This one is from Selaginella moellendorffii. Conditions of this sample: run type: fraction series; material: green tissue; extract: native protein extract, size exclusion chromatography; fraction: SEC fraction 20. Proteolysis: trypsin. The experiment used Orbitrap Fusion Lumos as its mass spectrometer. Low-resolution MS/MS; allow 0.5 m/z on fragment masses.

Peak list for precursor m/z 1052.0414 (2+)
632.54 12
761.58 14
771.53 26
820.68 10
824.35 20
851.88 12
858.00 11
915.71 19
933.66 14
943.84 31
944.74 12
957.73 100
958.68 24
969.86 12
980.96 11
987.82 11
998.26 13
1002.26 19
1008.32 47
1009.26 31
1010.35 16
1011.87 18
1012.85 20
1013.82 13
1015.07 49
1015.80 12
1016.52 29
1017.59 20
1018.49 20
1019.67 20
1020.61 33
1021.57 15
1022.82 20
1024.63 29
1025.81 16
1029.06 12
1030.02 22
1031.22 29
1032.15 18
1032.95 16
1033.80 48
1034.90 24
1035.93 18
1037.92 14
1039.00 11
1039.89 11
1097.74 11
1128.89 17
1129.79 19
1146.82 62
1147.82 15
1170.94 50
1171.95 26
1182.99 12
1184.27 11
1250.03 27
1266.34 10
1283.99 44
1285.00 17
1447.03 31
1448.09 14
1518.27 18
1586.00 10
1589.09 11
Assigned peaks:
632.54  y6
761.58  y7
957.73  y9
1170.94  y11
1283.99  y12
1447.03  y13
1589.09  y15
820.68  b8
933.66  b9
1146.82  b11
915.71  b9-H2O
1128.89  b11-H2O
1129.79  b11-NH3
958.68  y9 isotope
1147.82  b11 isotope
1171.95  y11 isotope
1285.00  y12 isotope
1448.09  y13 isotope
Ranking:
1. LSADQAAYINVPVEGPYKPA (0.90)
Modified residues: none
Elemental formula: C96H147N23O30
Mass error: -0.1 ppm
Cleavages seen: 7 of 19
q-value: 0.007
Species: Selaginella moellendorffii
Specificity: one end was not made by the enzyme
Order not fixed by the main ion series: L1-Q5, N10-V11, P12-V13, G15-A20